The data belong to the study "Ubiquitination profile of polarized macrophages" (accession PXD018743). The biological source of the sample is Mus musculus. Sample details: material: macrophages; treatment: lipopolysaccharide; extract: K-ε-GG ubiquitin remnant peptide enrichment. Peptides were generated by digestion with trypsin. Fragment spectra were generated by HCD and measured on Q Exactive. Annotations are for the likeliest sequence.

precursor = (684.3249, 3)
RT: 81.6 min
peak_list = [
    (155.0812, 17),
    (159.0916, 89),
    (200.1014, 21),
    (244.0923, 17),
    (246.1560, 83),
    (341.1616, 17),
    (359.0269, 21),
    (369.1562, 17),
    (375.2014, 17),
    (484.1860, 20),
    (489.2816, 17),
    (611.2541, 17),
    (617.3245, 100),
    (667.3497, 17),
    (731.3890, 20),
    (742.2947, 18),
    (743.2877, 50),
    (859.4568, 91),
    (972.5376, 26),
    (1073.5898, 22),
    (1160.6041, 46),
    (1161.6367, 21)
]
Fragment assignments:
  246.16 y2+ +AR
  375.20 y3+ +E
  617.32 y5+ +EL
  859.46 y6+ +K[GG]
  972.54 y7+ +L
  1073.59 y8+ +T
  1160.60 y9+ +S
  200.10 b2+ +QA
  369.16 b3-NH3+
  484.19 b4-NH3+
  611.25 b5-H2O+
  742.29 b6-H2O+
  743.29 b6-NH3+
  244.09 int. DQ
  159.09 immonium W
First choice: QAWDQMMSTLK[GG]ELEAR
Confidence: firm
Theoretical neutral mass: 2049.9612 Da; Share of listed intensity explained: 83%; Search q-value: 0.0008; Source protein: Myb-binding protein 1A (Mybbp1a, Q7TPV4); Species: Mus musculus; Neutral mass: 2049.953 Da